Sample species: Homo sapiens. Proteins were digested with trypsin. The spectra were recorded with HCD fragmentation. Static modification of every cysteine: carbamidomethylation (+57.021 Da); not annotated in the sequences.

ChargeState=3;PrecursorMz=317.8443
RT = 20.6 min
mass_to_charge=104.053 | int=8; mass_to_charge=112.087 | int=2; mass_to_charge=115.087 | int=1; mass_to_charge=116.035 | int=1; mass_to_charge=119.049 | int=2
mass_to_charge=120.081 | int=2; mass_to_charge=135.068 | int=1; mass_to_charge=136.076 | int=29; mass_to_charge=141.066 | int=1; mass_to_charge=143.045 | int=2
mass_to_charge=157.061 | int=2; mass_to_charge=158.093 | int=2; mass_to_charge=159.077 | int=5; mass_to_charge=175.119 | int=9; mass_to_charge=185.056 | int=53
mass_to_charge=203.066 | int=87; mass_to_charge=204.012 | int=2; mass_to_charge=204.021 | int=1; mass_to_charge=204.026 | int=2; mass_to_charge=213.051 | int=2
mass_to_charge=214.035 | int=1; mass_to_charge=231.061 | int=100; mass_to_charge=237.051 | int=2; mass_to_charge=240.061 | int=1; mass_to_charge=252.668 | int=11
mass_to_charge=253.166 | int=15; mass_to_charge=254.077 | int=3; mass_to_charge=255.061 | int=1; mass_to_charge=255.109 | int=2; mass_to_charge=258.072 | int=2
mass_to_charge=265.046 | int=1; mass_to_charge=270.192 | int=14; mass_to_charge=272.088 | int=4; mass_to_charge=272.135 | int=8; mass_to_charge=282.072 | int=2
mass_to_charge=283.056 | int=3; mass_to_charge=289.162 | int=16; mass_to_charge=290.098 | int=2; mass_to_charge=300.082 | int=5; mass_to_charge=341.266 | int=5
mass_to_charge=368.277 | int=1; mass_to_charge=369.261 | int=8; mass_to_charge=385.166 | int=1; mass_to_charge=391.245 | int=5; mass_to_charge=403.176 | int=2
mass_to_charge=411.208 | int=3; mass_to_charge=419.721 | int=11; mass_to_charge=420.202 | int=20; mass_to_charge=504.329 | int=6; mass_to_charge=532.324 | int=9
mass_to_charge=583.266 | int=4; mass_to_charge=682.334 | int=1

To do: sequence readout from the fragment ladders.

Taking the precursor at m/z 317.8443 with its charge of 3+, we get a neutral mass of 950.511 Da.

y series, reading in from the C-terminus, initial value water plus a proton (19.018):
y1 175.119: +156.101 = R
y2 289.162: +114.043 = N
y3 420.202: +131.040 = M
y4 583.266: +163.064 = Y
y5 682.334: +99.068 = V
Last y ion to whole peptide (MH+): 269.18 = tentatively L/I + R, order unknown

Here is the b series, read from the N-terminus and starting from a proton (1.007):
b2 270.192: +269.185 = tentatively L/I + R, order unknown
b3 369.261: +99.069 = V
b4 532.324: +163.063 = Y
From: last b ion; to: whole peptide (MH+ - H2O); difference: 401.18 = a gap, left open

Result: [269.185 Da]VYMNR, incomplete where a mass is shown.

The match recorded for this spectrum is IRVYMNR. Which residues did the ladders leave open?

269.185 Da is IR, whose residues add up to 269.185.
The peptide's calculated mass is 950.512 Da.

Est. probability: 0.99
Ions assigned:
136.076 → imm. Y
420.202 → y3
289.162 → y2
253.166 → b2-NH3
270.192 → b2
419.721 → y6++
175.119 → y1
532.324 → b4
369.261 → b3
272.135 → y2-NH3
104.053 → imm. M
504.329 → a4
341.266 → a3
583.266 → y4
411.208 → y6-NH3++
403.176 → y3-NH3
112.087 → imm. R-NH3
158.093 → y1-NH3
682.334 → y5